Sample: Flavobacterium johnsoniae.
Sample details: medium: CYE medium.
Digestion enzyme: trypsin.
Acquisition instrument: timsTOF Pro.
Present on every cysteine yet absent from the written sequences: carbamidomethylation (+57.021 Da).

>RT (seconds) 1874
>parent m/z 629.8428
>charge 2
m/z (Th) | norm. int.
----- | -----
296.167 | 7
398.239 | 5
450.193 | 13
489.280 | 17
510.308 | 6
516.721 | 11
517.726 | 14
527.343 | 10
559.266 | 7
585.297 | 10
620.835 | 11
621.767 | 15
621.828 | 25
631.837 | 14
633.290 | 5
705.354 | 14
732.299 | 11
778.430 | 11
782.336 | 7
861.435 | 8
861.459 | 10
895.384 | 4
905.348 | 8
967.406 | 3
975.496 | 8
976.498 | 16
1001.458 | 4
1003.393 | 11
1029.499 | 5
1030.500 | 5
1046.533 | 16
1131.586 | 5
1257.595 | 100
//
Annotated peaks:
489.280  y4
705.354  y6
861.435  y8
975.496  y9
1046.533  y10
398.239  b4
1029.499  y10-NH3
620.835  precursor-H2O^2
1030.500  y10-NH3 13C
First choice: VIANGVTDINSR (confidence 90%)
Cleavages seen: 5 of 11
Observed mass: 1257.671 Da
Order not fixed by the main ion series: V1-I2, G5-V6, T7-D8, I9-R12